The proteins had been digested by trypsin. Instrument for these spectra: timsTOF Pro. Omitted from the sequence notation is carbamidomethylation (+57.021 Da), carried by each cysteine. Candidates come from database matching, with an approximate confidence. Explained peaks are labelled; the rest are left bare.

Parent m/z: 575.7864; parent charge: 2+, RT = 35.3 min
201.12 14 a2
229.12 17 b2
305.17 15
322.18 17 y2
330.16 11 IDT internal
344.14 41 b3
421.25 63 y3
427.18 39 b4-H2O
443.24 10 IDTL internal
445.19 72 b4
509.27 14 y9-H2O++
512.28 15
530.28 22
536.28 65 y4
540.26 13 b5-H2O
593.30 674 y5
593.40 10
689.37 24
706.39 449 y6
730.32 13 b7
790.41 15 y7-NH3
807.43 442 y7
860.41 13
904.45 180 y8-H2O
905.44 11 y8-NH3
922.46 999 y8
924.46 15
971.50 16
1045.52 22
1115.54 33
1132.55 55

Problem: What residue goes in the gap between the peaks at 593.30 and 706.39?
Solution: Subtraction gives 113.09, which matches the residue mass of leucine or isoleucine (L/I) (113.08).

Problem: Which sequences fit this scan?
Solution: DIDTLGDVFR
P(correct): 0.99
Other candidates: none in contention

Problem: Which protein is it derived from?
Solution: ATP-dependent 6-phosphofructokinase (PDIGIT_LOCUS13410, A0A9W4XTN0), residues 616 to 625.